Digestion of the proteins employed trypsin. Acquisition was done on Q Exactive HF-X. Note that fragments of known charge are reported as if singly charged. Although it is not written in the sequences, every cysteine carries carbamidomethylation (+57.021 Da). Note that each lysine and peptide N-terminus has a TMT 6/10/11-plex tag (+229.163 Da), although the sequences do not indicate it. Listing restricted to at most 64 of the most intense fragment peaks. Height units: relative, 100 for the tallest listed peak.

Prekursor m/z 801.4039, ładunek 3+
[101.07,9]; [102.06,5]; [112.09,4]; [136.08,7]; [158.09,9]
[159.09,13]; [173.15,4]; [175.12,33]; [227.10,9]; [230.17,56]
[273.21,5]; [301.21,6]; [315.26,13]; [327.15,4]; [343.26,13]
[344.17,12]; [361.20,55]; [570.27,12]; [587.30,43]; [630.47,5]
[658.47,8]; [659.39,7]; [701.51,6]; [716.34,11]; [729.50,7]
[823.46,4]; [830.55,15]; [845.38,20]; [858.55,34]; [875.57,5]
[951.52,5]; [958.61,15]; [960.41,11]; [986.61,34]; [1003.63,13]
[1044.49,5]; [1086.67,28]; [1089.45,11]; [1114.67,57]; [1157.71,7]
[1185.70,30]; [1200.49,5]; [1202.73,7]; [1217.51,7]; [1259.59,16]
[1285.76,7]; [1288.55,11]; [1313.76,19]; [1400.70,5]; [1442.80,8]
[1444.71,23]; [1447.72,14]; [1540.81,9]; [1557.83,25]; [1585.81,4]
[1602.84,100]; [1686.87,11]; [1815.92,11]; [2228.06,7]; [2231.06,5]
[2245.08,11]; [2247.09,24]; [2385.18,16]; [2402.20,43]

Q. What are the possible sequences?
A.
1. AKAEQQAQEDEEPEWR (0.99)

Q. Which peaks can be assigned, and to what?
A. 175.12: y1; 361.20: y2; 587.30: y4; 716.34: y5; 845.38: y6; 960.41: y7; 1089.45: y8; 1217.51: y9; 1288.55: y10; 301.21: b1; 658.47: b2; 729.50: b3; 858.55: b4; 986.61: b5; 1114.67: b6; 1185.70: b7; 1313.76: b8; 1442.80: b9; 1557.83: b10; 1686.87: b11; 1815.92: b12; 158.09: y1-NH3; 344.17: y2-NH3; 570.27: y4-NH3; 1200.49: y9-NH3; 1540.81: b10-NH3; 273.21: a1; 630.47: a2; 701.51: a3; 830.55: a4; 958.61: a5; 1086.67: a6; 1157.71: a7; 1285.76: a8; 2402.20: prec; 227.10: internal EP; 101.07: imm. Q; 102.06: imm. E; 112.09: imm. R-NH3; 159.09: imm. W; 230.17: tag ion

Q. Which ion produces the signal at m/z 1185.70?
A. m/z 1185.70: b7, the first 7 residues (AKAEQQA), charge 1+.

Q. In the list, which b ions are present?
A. b1, b2, b3, b4, b5, b6, b7, b8, b9, b10, b11 and b12.